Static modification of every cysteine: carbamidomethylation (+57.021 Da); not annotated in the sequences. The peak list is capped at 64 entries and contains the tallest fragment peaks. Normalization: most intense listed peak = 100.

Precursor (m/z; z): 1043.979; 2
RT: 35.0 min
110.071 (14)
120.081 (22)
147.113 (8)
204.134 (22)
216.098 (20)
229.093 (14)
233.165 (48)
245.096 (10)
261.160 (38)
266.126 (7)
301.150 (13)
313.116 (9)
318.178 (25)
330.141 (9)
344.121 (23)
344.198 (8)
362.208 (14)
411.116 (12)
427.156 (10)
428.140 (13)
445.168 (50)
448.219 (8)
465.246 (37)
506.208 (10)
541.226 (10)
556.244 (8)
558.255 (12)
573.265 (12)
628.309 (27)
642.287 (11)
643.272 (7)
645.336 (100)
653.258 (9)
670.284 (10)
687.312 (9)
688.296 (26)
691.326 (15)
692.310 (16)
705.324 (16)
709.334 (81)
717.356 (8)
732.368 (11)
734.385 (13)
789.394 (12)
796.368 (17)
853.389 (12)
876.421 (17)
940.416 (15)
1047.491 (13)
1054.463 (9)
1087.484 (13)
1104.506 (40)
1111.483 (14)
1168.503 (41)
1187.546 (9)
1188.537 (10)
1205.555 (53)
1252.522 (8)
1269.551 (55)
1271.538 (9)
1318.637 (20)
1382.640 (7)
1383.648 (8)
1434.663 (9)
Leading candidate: FLTNNDITGGNSGSPM(+15.99)FNGK
Confidence in the match: fair, 80%
Competing matches: FLTNNDITGGNSGSP(+15.99)MFNGK [speculative, 15%]
Precursor neutral mass: 2085.943 Da
Marked peaks, taking the likeliest candidate: 147.11 y(1)+ | 204.13 y(2)+ | 318.18 y(3)+ | 465.25 y(4)+ | 709.33 y(6)+ | 796.37 y(7)+ | 853.39 y(8)+ | 940.42 y(9)+ | 1054.46 y(10)+ | 1111.48 y(11)+ | 556.24 y(11)++ | 1168.50 y(12)+ | 1269.55 y(13)+ | 1382.64 y(14)+ | 261.16 b(2)+ | 362.21 b(3)+ | 705.32 b(6)+ | 301.15 y(3)-NH3+ | 448.22 y(4)-NH3+ | 645.34 y(6)-CH4SO+ | 692.31 y(6)-NH3+ | 732.37 y(7)-CH4SO+ | 789.39 y(8)-CH4SO+ | 876.42 y(9)-CH4SO+ | 1047.49 y(11)-CH4SO+ | 1104.51 y(12)-CH4SO+ | 1205.56 y(13)-CH4SO+ | 1252.52 y(13)-NH3+ | 1318.64 y(14)-CH4SO+ | 344.20 b(3)-H2O+ | 573.27 b(5)-NH3+ | 687.31 b(6)-H2O+ | 688.30 b(6)-NH3+ | 233.17 a(2)+ | 216.10 int. TN | 229.09 int. NN | 245.10 int. PM(+15.99) | 330.14 int. TNN | 344.12 int. NND | 445.17 int. TNND | 506.21 int. PM(+15.99)FN | 120.08 imm. F | 1383.65 y(14)+ M+1

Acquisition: Sampled organism(s): Prevotella intermedia ATCC 25611 = DSM 20706. Conditions of this sample: strain: ATCC 25611. Proteolysis was carried out with trypsin. MS instrument: Orbitrap Fusion Lumos.